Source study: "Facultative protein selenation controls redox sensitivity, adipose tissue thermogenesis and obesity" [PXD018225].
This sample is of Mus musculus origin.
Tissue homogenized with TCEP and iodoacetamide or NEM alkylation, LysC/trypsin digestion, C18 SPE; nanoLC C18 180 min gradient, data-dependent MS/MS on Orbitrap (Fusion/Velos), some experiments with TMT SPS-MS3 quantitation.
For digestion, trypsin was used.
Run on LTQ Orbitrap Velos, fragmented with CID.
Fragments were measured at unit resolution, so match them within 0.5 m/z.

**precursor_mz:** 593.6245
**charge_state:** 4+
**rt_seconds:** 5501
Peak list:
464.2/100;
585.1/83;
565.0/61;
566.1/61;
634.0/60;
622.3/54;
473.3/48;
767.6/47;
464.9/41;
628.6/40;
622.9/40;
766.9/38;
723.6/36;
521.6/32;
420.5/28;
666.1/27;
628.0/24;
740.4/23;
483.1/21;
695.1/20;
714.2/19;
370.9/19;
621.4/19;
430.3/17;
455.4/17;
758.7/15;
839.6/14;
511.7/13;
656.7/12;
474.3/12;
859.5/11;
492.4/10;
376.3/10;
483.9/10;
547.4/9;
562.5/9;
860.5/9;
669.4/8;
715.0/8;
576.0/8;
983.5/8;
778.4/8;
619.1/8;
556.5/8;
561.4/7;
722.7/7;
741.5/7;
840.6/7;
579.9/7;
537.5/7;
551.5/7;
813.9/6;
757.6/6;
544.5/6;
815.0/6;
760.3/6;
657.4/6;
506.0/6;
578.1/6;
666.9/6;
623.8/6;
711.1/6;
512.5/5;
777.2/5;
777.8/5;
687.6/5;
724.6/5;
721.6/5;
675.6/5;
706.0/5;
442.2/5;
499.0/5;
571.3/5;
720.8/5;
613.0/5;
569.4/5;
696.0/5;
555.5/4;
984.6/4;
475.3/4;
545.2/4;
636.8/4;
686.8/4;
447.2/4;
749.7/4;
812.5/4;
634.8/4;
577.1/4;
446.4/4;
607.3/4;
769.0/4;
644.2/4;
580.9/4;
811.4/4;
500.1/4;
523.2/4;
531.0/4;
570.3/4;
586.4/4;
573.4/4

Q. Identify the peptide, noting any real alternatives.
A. [+229.1629]-VILNAVSGFLSNPK[+229.1629]PK[+229.1629]
Assignment confidence: 0.99
Other candidates: none

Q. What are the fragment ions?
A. 376.3 = y1 | 455.4 = y2-H2O | 473.3 = y2 | 474.3 = y2+i | 492.4 = b8(2+) | 521.6 = y5(2+) | 555.5 = b3 | 565.0 = y6(2+) | 621.4 = y7(2+) | 622.3 = b10(2+) | 666.1 = b11(2+) | 669.4 = b4 | 695.1 = y8(2+) | 723.6 = y9(2+) | 740.4 = b5 | 741.5 = b5+i | 766.9 = y10(2+) | 839.6 = b6 | 840.6 = b6+i | 983.5 = b8 | 984.6 = b8+i

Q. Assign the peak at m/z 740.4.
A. The ion observed at m/z 740.4 is b5. It represents the first 5 residues (VILNA), charge 1+.

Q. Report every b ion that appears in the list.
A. b3, b4, b5, b6, b8, b10 and b11.